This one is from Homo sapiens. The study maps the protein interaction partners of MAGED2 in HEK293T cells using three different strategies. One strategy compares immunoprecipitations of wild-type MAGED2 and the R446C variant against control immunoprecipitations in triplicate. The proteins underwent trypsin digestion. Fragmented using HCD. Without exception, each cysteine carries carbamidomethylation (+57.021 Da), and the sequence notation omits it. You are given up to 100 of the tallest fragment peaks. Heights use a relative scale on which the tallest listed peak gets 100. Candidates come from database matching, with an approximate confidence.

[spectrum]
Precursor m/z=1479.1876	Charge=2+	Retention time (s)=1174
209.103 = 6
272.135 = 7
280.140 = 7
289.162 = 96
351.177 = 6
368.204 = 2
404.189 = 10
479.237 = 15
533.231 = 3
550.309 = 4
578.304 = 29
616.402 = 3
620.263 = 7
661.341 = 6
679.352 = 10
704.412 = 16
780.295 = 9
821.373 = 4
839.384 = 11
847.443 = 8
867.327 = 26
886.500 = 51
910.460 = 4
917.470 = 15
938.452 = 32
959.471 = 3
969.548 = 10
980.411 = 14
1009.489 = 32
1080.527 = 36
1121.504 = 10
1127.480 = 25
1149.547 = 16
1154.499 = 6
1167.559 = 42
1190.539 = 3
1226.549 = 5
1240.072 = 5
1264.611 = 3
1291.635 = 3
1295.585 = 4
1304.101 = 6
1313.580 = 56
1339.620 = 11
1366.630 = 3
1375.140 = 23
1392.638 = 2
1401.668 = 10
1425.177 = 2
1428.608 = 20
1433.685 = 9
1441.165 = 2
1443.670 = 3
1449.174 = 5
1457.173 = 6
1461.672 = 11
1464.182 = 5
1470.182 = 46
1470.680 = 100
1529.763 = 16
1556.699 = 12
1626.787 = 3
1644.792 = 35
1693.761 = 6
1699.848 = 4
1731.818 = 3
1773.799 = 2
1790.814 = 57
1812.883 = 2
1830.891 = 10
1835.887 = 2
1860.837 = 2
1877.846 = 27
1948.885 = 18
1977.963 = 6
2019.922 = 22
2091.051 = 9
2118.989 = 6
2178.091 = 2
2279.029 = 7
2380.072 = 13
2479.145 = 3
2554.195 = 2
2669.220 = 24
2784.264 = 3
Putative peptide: AHAAQVTCVAASPHKDSVFLSCSEDNR
Assignment confidence: 99%
Modifications: only the fixed ones
Elemental formula: C122H193N39O43S2
Precursor error: +1.7 ppm
Explained intensity: 85%
Backbone bonds with an ion: 25 of 26
Species: Homo sapiens
Observed mass: 2956.361 Da
Ions assigned: 209.103: b2, 272.135: y2-NH3, 280.140: b3, 289.162: y2, 351.177: b4, 404.189: y3, 479.237: b5, 533.231: y4, 550.309: a6, 578.304: b6, 620.263: y5, 661.341: b7-H2O, 679.352: b7, 780.295: y6, 821.373: b8-H2O, 839.384: b8, 867.327: y7, 910.460: a9, 938.452: b9, 980.411: y8, 1009.489: b10, 1080.527: b11, 1127.480: y9, 1149.547: b12-H2O, 1167.559: b12, 1190.539: y21 2+, 1226.549: y10, 1240.072: y22 2+, 1264.611: b13, 1304.101: y23 2+, 1313.580: y11, 1339.620: y24 2+, 1366.630: y25-NH3 2+, 1375.140: y25 2+, 1401.668: b14, 1428.608: y12, 1443.670: y26 2+, 1470.182: p-H2O 2+, 1470.680: p-NH3 2+, 1529.763: b15, 1556.699: y13, 1626.787: b16-H2O, 1644.792: b16, 1693.761: y14, 1731.818: b17, 1773.799: y15-NH3, 1790.814: y15, 1812.883: b18-H2O, 1830.891: b18, 1877.846: y16, 1948.885: y17, 1977.963: b19, 2019.922: y18, 2091.051: b20, 2118.989: y19, 2178.091: b21, 2279.029: y20, 2380.072: y21, 2479.145: y22, 2554.195: b24, 2669.220: b25